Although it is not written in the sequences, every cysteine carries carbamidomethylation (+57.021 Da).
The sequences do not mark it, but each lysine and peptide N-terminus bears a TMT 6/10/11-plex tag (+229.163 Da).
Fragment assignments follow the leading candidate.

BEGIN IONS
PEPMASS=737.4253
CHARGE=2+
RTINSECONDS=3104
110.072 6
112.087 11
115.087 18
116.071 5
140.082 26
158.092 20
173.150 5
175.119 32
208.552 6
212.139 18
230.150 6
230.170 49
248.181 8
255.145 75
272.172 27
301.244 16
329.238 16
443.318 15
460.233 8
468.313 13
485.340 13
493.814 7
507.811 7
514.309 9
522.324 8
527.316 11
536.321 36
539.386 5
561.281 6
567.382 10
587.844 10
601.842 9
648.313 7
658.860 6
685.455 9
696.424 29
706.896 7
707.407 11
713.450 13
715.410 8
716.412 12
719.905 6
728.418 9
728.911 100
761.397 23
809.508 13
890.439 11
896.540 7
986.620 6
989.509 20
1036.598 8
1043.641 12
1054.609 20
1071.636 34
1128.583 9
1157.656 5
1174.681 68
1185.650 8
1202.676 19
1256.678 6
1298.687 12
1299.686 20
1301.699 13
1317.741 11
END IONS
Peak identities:
* 175.119 = y1 +R
* 272.172 = y2 +P
* 460.233 = y4 +GM
* 561.281 = y5 +T
* 648.313 = y6 +S
* 761.397 = y7 +L
* 890.439 = y8 +E
* 989.509 = y9 +V
* 329.238 = b1 +V
* 485.340 = b2 +R
* 713.450 = b4 +VE
* 507.811 = b7++ +LST
* 1071.636 = b8 +G
* 536.321 = b8++
* 1202.676 = b9 +M
* 601.842 = b9++
* 158.092 = y1-NH3
* 255.145 = y2-NH3
* 1128.583 = y10-NH3
* 468.313 = b2-NH3
* 567.382 = b3-NH3
* 696.424 = b4-NH3
* 809.508 = b5-NH3
* 896.540 = b6-NH3
* 1054.609 = b8-NH3
* 527.316 = b8-H2O++
* 1185.650 = b9-NH3
* 301.244 = a1
* 685.455 = a4
* 1043.641 = a8
* 1174.681 = a9
* 728.418 = precursor-H2O++
* 728.911 = precursor-NH3++
* 112.087 = imm(R-NH3)
* 230.170 = cleaved tag
Suggested sequence: VRVELSTGMPR
Estimated confidence: almost certain
PTMs: only the fixed ones | Calculated monoisotopic mass: 1472.8336 Da | Precursor mass error: +1.6 ppm | Share of listed intensity explained: 73% | Bonds covered: 10 of 10 | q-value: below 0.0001 | Protein match: Serine/arginine-rich splicing factor 7 (SRSF7, Q16629) | Precursor neutral mass: 1472.836 Da

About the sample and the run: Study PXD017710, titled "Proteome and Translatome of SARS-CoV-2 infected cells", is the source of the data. Species of origin: Homo sapiens. Conditions of this sample: run type: fraction series; material: cells; fraction: 6. enzyme=trypsin. Mass spectrometer: Q Exactive HF. Fragmentation method: HCD.